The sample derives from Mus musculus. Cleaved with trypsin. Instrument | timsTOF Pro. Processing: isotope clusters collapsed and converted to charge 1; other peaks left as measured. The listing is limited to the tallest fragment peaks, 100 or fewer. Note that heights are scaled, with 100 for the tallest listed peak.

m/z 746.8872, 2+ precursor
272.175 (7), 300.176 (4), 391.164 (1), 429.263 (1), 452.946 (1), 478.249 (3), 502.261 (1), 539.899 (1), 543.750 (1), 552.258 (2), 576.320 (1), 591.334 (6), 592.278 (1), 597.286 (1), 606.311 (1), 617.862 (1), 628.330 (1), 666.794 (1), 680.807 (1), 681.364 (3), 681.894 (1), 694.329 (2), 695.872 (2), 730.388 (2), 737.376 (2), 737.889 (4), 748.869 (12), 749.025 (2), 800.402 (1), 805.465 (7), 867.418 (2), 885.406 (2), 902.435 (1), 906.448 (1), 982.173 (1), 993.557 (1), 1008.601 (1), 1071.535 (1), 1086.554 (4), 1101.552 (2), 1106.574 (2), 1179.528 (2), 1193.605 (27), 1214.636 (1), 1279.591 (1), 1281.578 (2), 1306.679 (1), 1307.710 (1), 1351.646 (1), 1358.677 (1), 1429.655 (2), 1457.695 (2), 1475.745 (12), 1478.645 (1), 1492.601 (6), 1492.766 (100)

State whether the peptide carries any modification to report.
Yes, it is modified: hydroxyisobutyrylation on K6.

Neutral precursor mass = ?
The value is 1491.760 Da, the product of (m/z − 1.00728) and 2.

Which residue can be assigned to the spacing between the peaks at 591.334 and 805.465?
The interval measures 214.131 and matches lysine (K) with hydroxyisobutyrylation, residue mass 214.132.

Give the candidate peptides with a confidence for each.
#1 WISDWK(+86.04)LTTEK (0.90)

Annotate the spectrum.
m/z 1492.766: precursor
m/z 1193.605: y9
m/z 272.175: a2
m/z 805.465: y6
m/z 591.334: y5
m/z 737.889: precursor-18^2
m/z 300.176: b2
m/z 478.249: y4
m/z 1106.574: y8
m/z 885.406: b6-17
m/z 902.435: b6
m/z 1306.679: y10